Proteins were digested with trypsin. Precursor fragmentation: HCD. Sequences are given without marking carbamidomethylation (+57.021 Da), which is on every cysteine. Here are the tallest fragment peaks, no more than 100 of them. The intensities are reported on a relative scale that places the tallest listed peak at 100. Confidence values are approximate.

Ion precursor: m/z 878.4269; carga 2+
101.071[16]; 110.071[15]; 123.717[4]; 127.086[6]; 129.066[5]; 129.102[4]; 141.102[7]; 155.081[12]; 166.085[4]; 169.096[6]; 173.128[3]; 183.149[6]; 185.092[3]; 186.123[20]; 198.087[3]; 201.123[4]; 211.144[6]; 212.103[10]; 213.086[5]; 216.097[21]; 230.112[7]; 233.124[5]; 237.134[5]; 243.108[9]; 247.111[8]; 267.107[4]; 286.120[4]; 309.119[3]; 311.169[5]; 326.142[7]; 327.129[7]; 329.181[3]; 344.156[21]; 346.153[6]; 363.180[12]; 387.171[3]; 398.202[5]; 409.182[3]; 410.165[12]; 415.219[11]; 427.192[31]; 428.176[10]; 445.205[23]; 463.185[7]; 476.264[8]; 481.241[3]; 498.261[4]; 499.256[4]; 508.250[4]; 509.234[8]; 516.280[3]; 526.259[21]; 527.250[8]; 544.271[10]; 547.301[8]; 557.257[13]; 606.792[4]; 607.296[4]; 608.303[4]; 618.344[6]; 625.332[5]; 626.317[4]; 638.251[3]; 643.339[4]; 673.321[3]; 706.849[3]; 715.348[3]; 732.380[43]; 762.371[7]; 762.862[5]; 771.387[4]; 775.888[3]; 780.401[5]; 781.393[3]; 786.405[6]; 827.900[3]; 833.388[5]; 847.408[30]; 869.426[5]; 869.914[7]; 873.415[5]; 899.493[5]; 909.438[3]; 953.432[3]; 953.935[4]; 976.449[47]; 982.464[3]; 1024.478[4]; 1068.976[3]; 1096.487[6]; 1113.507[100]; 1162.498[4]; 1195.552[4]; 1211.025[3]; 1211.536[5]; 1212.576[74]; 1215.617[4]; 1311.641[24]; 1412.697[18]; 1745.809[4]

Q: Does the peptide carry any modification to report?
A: No, none to report.

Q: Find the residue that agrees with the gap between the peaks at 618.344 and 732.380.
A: Delta = 114.036; match: asparagine (N) (residue mass 114.043).

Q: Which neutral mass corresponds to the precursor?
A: 1754.839 Da = 2 × (m/z − 1.00728).

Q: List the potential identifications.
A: TNQTVVHEDNAAIRGM
Probability: 0.99

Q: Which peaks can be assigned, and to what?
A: 363.18 = y3; 476.26 = y4; 547.30 = y5; 618.34 = y6; 732.38 = y7; 847.41 = y8; 976.45 = y9; 1113.51 = y10; 557.26 = y10^2; 1212.58 = y11; 606.79 = y11^2; 1311.64 = y12; 1412.70 = y13; 706.85 = y13^2; 827.90 = y15^2; 216.10 = b2; 344.16 = b3; 445.21 = b4; 544.27 = b5; 643.34 = b6; 780.40 = b7; 909.44 = b8; 346.15 = y3-NH3; 715.35 = y7-NH3; 1096.49 = y10-NH3; 1195.55 = y11-NH3; 762.37 = y14-NH3^2; 198.09 = b2-H2O; 326.14 = b3-H2O; 327.13 = b3-NH3; 427.19 = b4-H2O; 428.18 = b4-NH3; 526.26 = b5-H2O; 625.33 = b6-H2O; 626.32 = b6-NH3; 516.28 = a5; 869.43 = parent-H2O^2; 869.91 = parent-NH3^2; 173.13 = int. TV-CO; 201.12 = int. TV; 212.10 = int. QT-H2O; 230.11 = int. QT; 237.13 = int. VH; 243.11 = int. NQ; 267.11 = int. HE; 311.17 = int. QTV-H2O; 329.18 = int. QTV; 101.07 = immonium Q; 110.07 = immonium H; 607.30 = y11^2 13C

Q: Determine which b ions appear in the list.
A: b2, b3, b4, b5, b6, b7 and b8.

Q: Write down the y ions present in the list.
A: y3, y4, y5, y6, y7, y8, y9, y10, y11, y12, y13 and y15.

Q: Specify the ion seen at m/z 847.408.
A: You are looking at y8 at m/z 847.408, which corresponds to the last 8 residues (DNAAIRGM), charge 1+.